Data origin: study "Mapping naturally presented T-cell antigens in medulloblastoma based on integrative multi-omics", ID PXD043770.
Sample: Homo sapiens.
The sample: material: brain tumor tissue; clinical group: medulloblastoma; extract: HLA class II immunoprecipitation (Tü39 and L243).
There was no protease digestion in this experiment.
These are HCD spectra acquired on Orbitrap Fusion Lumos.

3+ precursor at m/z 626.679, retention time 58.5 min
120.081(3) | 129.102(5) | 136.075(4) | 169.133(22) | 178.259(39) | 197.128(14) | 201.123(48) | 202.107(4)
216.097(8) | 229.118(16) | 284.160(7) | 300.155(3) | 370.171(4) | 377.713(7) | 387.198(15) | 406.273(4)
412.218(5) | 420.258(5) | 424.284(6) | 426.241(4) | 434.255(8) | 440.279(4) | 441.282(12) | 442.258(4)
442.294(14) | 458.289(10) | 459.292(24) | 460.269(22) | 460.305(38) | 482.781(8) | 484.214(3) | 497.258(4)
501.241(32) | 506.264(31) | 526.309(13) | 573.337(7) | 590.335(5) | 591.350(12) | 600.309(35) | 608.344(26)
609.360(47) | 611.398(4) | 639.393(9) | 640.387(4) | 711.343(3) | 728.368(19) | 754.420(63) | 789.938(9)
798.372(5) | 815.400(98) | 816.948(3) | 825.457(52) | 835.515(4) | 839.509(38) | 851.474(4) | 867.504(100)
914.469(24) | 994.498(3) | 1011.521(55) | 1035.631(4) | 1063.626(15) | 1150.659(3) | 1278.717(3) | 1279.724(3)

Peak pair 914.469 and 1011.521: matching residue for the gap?
Difference 97.052, in line with proline (P) (residue mass 97.053).

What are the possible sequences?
{"DIAARLNIPVSQVNPRD": 0.99}

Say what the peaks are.
| m/z | ion |
|---|---|
| 169.13 | internal PV-CO |
| 197.13 | internal PV |
| 201.12 | a2+ |
| 216.10 | internal SQ |
| 229.12 | b2+ |
| 284.16 | internal PVS |
| 300.16 | b3+ |
| 370.17 | y3-NH3+ |
| 377.71 | b7++ |
| 387.20 | y3+ |
| 412.22 | internal PVSQ |
| 434.26 | b8++ |
| 482.78 | b9++ |
| 484.21 | y4-NH3+ |
| 497.26 | y9-H2O++ |
| 501.24 | y4+ |
| 506.26 | y9++ |
| 600.31 | y5+ |
| 711.34 | y6-NH3+ |
| 728.37 | y6+ |
| 754.42 | b7+ |
| 789.94 | y14++ |
| 798.37 | y7-NH3+ |
| 815.40 | y7+ |
| 816.95 | y15-NH3++ |
| 825.46 | y15++ |
| 839.51 | a8+ |
| 867.50 | b8+ |
| 914.47 | y8+ |
| 994.50 | y9-NH3+ |
| 1011.52 | y9+ |
| 1035.63 | a10+ |
| 1063.63 | b10+ |
| 1150.66 | b11+ |
| 1278.72 | b12+ |
| 1279.72 | b12+ 13C |

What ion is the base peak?
At m/z 867.504: b8+, corresponding to the first 8 residues (DIAARLNI), charge 1+.

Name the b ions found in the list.
b2, b3, b7, b8, b9, b10, b11 and b12.

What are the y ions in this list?
y3, y4, y5, y6, y7, y8, y9, y14 and y15.

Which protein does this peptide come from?
Sodium/potassium-transporting ATPase subunit alpha-1 (ATP1A1, P05023), residues 643 to 659 (other genes whose proteins hold it: 1).